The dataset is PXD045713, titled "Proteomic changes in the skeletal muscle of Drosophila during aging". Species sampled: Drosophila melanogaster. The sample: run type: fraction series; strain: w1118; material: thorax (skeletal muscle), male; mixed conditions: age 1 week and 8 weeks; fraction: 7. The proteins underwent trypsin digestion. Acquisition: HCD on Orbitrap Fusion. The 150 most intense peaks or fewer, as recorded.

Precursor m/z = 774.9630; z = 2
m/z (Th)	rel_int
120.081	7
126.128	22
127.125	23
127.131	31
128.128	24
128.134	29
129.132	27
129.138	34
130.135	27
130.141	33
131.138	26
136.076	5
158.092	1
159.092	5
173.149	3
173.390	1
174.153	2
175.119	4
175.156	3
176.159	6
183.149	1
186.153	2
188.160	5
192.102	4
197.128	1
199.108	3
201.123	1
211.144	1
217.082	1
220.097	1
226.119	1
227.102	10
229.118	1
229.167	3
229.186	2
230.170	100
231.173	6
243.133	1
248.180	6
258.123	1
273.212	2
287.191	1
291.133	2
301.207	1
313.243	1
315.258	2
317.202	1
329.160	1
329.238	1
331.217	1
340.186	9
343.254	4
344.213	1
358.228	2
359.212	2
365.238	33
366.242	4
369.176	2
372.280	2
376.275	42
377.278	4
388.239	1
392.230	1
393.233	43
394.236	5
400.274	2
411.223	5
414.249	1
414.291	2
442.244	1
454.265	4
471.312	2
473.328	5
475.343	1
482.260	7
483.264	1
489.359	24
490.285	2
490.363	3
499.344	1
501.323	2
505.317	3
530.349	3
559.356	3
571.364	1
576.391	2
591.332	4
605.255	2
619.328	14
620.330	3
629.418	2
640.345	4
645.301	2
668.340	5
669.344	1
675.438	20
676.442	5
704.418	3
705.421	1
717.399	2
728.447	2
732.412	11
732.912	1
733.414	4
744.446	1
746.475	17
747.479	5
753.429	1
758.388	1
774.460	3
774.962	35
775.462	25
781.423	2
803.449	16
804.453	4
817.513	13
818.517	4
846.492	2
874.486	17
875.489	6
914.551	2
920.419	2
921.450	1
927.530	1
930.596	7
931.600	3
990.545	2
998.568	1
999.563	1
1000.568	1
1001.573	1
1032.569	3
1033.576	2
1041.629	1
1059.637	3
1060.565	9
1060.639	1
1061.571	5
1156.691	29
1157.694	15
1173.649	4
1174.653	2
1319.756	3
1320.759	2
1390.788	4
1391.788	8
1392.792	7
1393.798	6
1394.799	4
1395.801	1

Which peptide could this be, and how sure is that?
[TMT6plex]-YPELAAWIK[TMT6plex] (prob. 0.99)

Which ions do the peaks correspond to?
- 126.128: tag reporter
- 127.125: tag reporter
- 127.131: tag reporter
- 128.128: tag reporter
- 128.134: tag reporter
- 129.132: tag reporter
- 129.138: tag reporter
- 130.135: tag reporter
- 130.141: tag reporter
- 131.138: tag reporter
- 136.076: imm. Y
- 159.092: imm. W
- 199.108: int PE-CO
- 227.102: int PE
- 230.170: whole tag
- 231.173: whole tag iso1
- 243.133: int EL
- 258.123: int AW
- 329.160: int AAW
- 340.186: int PEL
- 365.238: a1
- 366.242: a1 iso1
- 376.275: y1
- 377.278: y1 iso1
- 393.233: b1
- 394.236: b1 iso1
- 411.223: int PELA
- 442.244: int LAAW
- 482.260: int PELAA
- 483.264: int PELAA iso1
- 489.359: y2
- 490.285: b2
- 490.363: y2 iso1
- 591.332: a3
- 619.328: b3
- 620.330: b3 iso1
- 668.340: int PELAAW
- 669.344: int PELAAW iso1
- 675.438: y3
- 676.442: y3 iso1
- 704.418: a4
- 705.421: a4 iso1
- 732.412: b4
- 733.414: b4 iso1
- 746.475: y4
- 747.479: y4 iso1
- 774.962: parent 2+
- 775.462: parent 2+ iso1
- 803.449: b5
- 804.453: b5 iso1
- 817.513: y5
- 818.517: y5 iso1
- 846.492: a6
- 874.486: b6
- 875.489: b6 iso1
- 930.596: y6
- 931.600: y6 iso1
- 1032.569: a7
- 1033.576: a7 iso1
- 1041.629: y7-H2O
- 1059.637: y7
- 1060.565: b7
- 1060.639: y7 iso1
- 1061.571: b7 iso1
- 1156.691: y8
- 1157.694: y8 iso1
- 1173.649: b8
- 1174.653: b8 iso1

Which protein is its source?
FI01423p (GstE3, A1ZB68), residues 181 to 189.

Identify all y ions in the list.
y1, y2, y3, y4, y5, y6, y7 and y8.

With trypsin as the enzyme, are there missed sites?
Zero missed sites.

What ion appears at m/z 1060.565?
The peak at m/z 1060.565 is b7: the first 7 residues (YPELAAW), charge 1+.